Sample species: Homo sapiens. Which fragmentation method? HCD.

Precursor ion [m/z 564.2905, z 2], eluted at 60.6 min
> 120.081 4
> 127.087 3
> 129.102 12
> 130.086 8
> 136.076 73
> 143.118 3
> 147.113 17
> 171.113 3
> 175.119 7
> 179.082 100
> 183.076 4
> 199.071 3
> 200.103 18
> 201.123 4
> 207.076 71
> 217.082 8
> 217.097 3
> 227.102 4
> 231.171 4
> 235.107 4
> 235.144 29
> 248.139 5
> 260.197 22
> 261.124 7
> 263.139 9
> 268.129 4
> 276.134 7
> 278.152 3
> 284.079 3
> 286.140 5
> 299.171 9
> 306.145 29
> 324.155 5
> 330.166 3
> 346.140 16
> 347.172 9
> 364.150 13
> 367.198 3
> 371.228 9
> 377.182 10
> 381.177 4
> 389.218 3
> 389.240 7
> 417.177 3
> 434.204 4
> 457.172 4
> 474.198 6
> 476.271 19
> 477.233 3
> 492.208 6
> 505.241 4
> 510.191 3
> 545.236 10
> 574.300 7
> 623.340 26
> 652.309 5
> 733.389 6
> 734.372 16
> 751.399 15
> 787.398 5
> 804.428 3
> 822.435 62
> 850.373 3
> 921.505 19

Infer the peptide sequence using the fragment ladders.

In neutral form, the 2+ precursor at m/z 564.2905 has a mass of 1126.566 Da.

y ladder, read from the C-terminal end, beginning with water plus a proton (19.018):
y1 147.113: +128.095 = K
y2 260.197: +113.084 = L/I
y3 389.240: +129.043 = E
y4 476.271: +87.031 = S
y5 623.340: +147.069 = F
y6 751.399: +128.059 = Q
y7 822.435: +71.036 = A
y8 921.505: +99.070 = V
Mass difference, last y ion to MH+: 206.07 = Y with the terminal +43.01

b ladder as read from the N-terminus, with a proton (1.007) as the base:
b1 207.076: +206.069 = Y with the terminal +43.01
b2 306.145: +99.069 = V
b3 377.182: +71.037 = A
b4 505.241: +128.059 = Q
b5 652.309: +147.068 = F

The peptide comes out as (carb)-YVAQFSEIK, calculated mass 1126.566 Da. Telling L from I takes more than these masses.

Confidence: 0.99
Assignments:
* 120.08 = immonium F
* 129.10 = y1-H2O
* 130.09 = y1-NH3
* 136.08 = immonium Y
* 143.12 = internal VA-CO
* 147.11 = y1
* 171.11 = internal VA
* 179.08 = a1
* 199.07 = internal SE-H2O
* 200.10 = internal AQ
* 207.08 = b1
* 217.08 = internal SE
* 217.10 = internal FS-H2O
* 235.11 = internal FS
* 248.14 = internal QF-CO
* 260.20 = y2
* 276.13 = internal QF
* 278.15 = a2
* 299.17 = internal VAQ
* 306.15 = b2
* 330.17 = internal SEI
* 346.14 = internal FSE-H2O
* 347.17 = internal AQF
* 364.15 = internal FSE
* 367.20 = y6-H2O++
* 371.23 = y3-H2O
* 377.18 = b3
* 389.24 = y3
* 434.20 = internal AQFS
* 476.27 = y4
* 477.23 = internal FSEI
* 492.21 = internal QFSE
* 505.24 = b4
* 623.34 = y5
* 652.31 = b5
* 733.39 = y6-H2O
* 734.37 = y6-NH3
* 751.40 = y6
* 804.43 = y7-H2O
* 822.44 = y7
* 850.37 = b7-H2O
* 921.51 = y8